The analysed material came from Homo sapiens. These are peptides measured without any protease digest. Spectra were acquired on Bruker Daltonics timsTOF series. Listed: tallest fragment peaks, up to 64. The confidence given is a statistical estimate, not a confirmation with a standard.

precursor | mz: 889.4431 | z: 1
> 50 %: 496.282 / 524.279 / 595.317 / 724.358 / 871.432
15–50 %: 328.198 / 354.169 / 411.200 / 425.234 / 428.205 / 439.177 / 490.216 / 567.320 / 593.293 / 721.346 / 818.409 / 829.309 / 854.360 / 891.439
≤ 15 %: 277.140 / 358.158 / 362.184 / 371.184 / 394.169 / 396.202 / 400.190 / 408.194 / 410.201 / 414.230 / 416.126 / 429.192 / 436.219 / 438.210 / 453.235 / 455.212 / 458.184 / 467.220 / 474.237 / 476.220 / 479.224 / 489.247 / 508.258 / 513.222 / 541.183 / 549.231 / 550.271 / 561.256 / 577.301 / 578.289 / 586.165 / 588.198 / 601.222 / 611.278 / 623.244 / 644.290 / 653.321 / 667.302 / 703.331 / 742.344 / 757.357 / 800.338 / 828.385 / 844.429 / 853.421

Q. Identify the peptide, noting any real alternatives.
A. APQGGLAEF
Match probability: 99%
Not ruled out: none found

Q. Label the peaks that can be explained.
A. [(354.169, "b4"), (394.169, "b5-17"), (411.200, "b5"), (496.282, "a6"), (524.279, "b6"), (567.320, "a7"), (577.301, "b7-18"), (578.289, "b7-17"), (593.293, "y6"), (595.317, "b7"), (703.331, "y7-18"), (721.346, "y7"), (724.358, "b8"), (818.409, "y8"), (871.432, "precursor-18")]

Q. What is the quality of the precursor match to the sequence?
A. By calculation the m/z is 889.4414, which means an error of +1.9 ppm.

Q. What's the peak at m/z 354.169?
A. m/z 354.169 is identified as b4, representing the first 4 residues (APQG), charge 1+.